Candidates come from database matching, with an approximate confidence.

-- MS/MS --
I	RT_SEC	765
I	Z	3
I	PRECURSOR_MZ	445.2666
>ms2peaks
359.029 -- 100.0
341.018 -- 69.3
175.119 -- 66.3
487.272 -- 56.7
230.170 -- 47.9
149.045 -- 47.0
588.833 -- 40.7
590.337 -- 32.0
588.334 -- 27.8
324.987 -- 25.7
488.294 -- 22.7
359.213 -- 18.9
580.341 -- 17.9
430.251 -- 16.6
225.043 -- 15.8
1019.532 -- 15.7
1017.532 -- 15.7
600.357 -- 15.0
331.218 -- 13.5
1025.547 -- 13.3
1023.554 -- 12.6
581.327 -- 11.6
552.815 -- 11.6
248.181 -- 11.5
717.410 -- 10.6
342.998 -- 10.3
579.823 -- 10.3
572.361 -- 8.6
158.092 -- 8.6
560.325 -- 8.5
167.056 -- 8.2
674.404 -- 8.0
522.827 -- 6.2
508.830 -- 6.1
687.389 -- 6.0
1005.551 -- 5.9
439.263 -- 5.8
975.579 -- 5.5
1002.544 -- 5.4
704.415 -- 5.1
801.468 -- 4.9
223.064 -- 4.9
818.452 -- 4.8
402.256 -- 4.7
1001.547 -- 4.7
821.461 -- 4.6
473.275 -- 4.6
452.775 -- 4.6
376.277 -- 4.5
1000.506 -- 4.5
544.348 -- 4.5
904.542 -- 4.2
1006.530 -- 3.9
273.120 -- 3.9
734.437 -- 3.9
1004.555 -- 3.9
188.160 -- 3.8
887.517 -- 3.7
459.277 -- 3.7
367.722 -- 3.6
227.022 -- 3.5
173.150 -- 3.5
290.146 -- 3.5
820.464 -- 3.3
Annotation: y1 (175.119) | y2 (290.146) | y4 (734.437) | y4 2+ (367.722) | y6 (904.542) | y6 2+ (452.775) | y7 (975.579) | y7 2+ (488.294) | b1 (359.213) | b2 (430.251) | b3 (487.272) | b4 (600.357) | b5 (687.389) | b6 2+ (522.827) | b7 2+ (580.341) | y1-NH3 (158.092) | y2-NH3 (273.120) | y4-NH3 (717.410) | y6-NH3 (887.517) | a1 (331.218) | a2 (402.256) | a3 (459.277) | a4 (572.361) | p-H2O 3+ (439.263) | SK[TMT6plex]D internal (560.325) | cleaved tag (230.170)
Candidate sequences:
1) [TMT6plex]-EAGISK[TMT6plex]DR (99%)
Formula: C51[13C]8H102N14[15N]2O18 | Monoisotopic mass: 1332.7767 Da | Residues whose order the peaks leave open: none

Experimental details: Sample origin: Rattus norvegicus. Experimental condition: material: whole brain. Protease used: trypsin. Acquisition details: instrument Orbitrap Fusion, fragmentation HCD.